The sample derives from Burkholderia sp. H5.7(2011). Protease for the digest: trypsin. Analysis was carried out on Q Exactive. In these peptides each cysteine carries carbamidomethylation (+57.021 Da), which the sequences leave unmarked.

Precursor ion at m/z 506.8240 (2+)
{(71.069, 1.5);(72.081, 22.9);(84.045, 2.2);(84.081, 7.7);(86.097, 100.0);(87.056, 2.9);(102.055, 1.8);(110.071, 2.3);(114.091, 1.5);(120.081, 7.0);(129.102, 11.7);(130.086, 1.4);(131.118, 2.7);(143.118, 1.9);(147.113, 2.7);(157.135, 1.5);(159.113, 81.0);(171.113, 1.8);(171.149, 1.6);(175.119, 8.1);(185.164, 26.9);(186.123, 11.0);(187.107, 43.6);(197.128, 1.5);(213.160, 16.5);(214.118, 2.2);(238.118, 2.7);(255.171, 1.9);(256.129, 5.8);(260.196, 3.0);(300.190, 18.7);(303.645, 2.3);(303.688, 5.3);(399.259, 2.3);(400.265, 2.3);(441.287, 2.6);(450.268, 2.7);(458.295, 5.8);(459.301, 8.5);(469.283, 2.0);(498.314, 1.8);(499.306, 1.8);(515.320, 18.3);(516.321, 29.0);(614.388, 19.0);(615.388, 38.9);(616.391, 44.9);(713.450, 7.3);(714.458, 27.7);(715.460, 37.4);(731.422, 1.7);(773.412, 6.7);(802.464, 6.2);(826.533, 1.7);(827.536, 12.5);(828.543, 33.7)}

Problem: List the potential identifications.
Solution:
- SVIVVGPTLK (confident, 99%)

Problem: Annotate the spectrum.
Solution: {"imm. V": 72.081, "imm. K-NH3": 84.081, "imm. L/I": 86.097, "y1-H2O": 129.102, "y1-NH3": 130.086, "y1": 147.113, "a2": 159.113, "internal-VI-CO": 185.164, "b2": 187.107, "internal-VI": 213.160, "internal-GPT-H2O": 238.118, "internal-GPT": 256.129, "y2": 260.196, "b3": 300.190, "b4": 399.259, "y4": 458.295, "parent-NH3++": 498.314, "y5": 515.320, "y6": 614.388, "y7": 713.450, "y8": 826.533}

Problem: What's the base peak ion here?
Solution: The peak at m/z 86.097 belongs to imm. L/I, i.e. the immonium ion of leucine or isoleucine.

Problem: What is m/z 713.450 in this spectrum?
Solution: m/z 713.450 represents y7, namely the last 7 residues (VVGPTLK), charge 1+.